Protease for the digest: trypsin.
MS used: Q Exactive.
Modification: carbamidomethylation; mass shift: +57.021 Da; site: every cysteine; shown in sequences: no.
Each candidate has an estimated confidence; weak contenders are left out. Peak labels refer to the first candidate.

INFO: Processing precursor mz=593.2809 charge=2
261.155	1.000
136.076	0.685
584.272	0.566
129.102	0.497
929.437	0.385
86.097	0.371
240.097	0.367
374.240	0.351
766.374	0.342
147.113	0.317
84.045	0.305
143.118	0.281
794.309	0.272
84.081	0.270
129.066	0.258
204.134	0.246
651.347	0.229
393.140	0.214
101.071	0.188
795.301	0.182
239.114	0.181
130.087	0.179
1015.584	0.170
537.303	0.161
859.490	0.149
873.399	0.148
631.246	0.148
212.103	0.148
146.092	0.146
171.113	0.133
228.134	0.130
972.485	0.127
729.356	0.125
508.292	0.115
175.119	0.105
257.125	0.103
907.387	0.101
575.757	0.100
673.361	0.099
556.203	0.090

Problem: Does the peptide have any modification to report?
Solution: No.

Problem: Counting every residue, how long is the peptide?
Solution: The peptide has 10 residues.

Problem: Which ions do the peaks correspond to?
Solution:
ion	m/z
y(3)	261.155
imm(Y)	136.076
precursor-H2O^2+	584.272
y(1)-H2O	129.102
y(8)	929.437
imm(L/I)	86.097
b(2)-NH3	240.097
y(4)	374.240
y(7)	766.374
y(1)	147.113
imm(Q-NH3)	84.045
int. IG-CO	143.118
b(6)-H2O	794.309
imm(K-NH3)	84.081
y(2)	204.134
y(6)	651.347
int. YDN	393.140
a(1)	101.071
b(6)-NH3	795.301
b(2)-H2O	239.114
y(1)-NH3	130.087
y(5)	537.303
b(5)-H2O	631.246
int. IG	171.113
int. IGG	228.134
b(2)	257.125
b(7)-H2O	907.387
int. YDNY	556.203

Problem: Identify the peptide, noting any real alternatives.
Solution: QQYDNYIGGK (prob. 0.99)